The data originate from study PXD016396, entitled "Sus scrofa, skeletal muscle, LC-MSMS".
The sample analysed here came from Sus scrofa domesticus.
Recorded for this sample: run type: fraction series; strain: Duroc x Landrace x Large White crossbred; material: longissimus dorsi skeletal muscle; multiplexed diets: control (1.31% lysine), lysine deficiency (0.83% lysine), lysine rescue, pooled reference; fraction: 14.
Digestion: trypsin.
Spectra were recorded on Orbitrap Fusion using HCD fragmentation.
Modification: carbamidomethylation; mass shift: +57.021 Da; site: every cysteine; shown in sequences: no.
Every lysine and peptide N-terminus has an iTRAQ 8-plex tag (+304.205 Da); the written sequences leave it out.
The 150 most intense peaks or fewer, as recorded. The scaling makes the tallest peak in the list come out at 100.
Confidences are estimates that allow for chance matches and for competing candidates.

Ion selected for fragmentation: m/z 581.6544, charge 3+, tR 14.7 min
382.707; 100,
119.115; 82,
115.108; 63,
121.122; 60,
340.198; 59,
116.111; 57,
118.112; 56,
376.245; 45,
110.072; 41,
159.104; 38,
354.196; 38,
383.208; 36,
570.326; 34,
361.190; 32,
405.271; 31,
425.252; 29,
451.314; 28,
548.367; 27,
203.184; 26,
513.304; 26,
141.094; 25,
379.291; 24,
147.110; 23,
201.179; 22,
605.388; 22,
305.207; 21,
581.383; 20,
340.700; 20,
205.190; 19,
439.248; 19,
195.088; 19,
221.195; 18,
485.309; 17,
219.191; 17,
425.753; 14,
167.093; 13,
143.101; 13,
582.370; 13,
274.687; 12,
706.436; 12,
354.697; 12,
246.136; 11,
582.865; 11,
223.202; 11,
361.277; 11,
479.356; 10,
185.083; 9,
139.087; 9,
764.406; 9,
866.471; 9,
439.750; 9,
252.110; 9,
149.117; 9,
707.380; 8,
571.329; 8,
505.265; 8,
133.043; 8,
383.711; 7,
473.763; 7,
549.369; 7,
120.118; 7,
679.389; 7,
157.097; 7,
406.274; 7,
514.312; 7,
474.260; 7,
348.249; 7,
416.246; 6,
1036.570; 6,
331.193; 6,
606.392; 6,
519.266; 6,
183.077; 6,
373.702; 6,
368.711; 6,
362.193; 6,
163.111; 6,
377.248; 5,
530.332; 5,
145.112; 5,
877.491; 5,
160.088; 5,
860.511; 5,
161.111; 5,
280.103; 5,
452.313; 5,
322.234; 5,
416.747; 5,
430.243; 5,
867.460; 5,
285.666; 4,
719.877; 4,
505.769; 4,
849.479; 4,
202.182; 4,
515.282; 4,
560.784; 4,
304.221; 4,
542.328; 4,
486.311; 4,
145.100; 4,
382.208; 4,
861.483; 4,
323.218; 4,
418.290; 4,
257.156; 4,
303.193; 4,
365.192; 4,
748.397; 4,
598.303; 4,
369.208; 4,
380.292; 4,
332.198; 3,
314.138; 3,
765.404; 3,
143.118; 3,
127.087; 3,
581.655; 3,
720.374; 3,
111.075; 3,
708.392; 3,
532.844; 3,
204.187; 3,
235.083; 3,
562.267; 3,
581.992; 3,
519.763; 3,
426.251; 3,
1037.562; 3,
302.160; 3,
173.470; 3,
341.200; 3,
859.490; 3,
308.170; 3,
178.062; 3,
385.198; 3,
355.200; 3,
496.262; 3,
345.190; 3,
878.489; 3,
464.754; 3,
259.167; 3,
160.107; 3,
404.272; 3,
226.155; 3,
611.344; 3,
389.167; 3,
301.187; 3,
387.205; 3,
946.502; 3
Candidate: AHGHGICTGPK
Certainty: favoured
Other candidates: AHGHGLCTGPK, outside chance
The I/L forms fit the peaks equally well.
Interpreted peaks (best match): 110.072: imm(H) | 111.075: imm(H) isotope | 115.108: reporter ion | 116.111: reporter ion | 118.112: reporter ion | 119.115: reporter ion | 120.118: reporter ion | 121.122: reporter ion | 133.043: imm(C(cam)) | 167.093: int. HG-CO | 195.088: int. HG | 252.110: int. GHG | 257.156: b2^2+ | 274.687: y2^2+ | 285.666: b3^2+ | 308.170: int. HGI | 345.190: b4-H2O^2+ | 348.249: a1 | 354.196: b4^2+ | 354.697: b4^2+ isotope | 355.200: b4^2+ 2nd isotope | 365.192: int. GHGI | 373.702: b5-H2O^2+ | 376.245: b1 | 377.248: b1 isotope | 382.707: b5^2+ | 383.208: b5^2+ isotope | 383.711: b5^2+ 2nd isotope | 389.167: int. HGHG | 430.243: b6-H2O^2+ | 439.248: b6^2+ | 439.750: b6^2+ isotope | 451.314: y1 | 452.313: y1 isotope | 485.309: a2 | 486.311: a2 isotope | 513.304: b2 | 514.312: b2 isotope | 519.266: b7^2+ | 519.763: b7^2+ isotope | 542.328: a3 | 548.367: y2 | 549.369: y2 isotope | 560.784: b8-H2O^2+ | 570.326: b3 | 571.329: b3 isotope | 581.655: p^3+ | 581.992: p^3+ isotope | 598.303: b9^2+ | 605.388: y3 | 606.392: y3 isotope | 679.389: a4 | 706.436: y4 | 707.380: b4 | 764.406: b5 | 765.404: b5 isotope | 866.471: y5 | 877.491: b6 | 878.489: b6 isotope | 1036.570: y7